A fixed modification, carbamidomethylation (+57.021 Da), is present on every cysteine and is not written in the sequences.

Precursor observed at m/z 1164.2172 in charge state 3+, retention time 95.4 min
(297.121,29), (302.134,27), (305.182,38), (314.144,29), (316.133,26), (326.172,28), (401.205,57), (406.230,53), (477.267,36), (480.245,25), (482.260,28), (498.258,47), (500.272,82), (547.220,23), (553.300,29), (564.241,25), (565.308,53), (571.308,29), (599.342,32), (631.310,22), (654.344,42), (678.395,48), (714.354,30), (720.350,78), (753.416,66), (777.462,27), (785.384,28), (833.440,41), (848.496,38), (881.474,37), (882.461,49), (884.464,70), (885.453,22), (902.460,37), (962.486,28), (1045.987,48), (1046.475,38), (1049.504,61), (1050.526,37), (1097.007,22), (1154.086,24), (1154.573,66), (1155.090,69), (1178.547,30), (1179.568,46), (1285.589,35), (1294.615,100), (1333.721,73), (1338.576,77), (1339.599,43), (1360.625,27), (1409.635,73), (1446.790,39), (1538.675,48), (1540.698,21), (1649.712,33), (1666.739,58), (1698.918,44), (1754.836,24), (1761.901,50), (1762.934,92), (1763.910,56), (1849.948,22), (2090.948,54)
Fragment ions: 305.182: y3, 406.230: y4, 477.267: y5, 720.350: y7, 833.440: y8, 962.486: y9, 1049.504: y10, 1178.547: y11, 1338.576: y12, 1409.635: y13, 1538.675: y14, 1666.739: y15, 2090.948: y19, 1045.987: y19^2, 1294.615: y24^2, 401.205: b4, 500.272: b5, 599.342: b6, 902.460: b9, 1649.712: y15-NH3, 1285.589: y24-H2O^2, 482.260: b5-H2O, 753.416: b8-H2O, 884.464: b9-H2O, 302.134: internal-TEA, 326.172: internal-PDL, 498.258: internal-PEGLT, 553.300: internal-PDLVQ
Peptide: VTEAVVATMPEGLTPDLVQEACESELNEATGTK at M+1
Confidence in the match: 0.85
Bonds covered: 17 of 32
Species: Mus musculus
Order taken from the database: V1-A4, A7-M9, P10-T14, P15-V18, N27-E28, G31-K33

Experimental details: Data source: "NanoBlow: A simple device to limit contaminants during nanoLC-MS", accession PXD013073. Species sampled: Mus musculus. Conditions of this sample: material: brain tryptic digest; dose: 100 ng peptide injected. Proteins were digested with trypsin. Instrument: Q Exactive; fragmentation: HCD.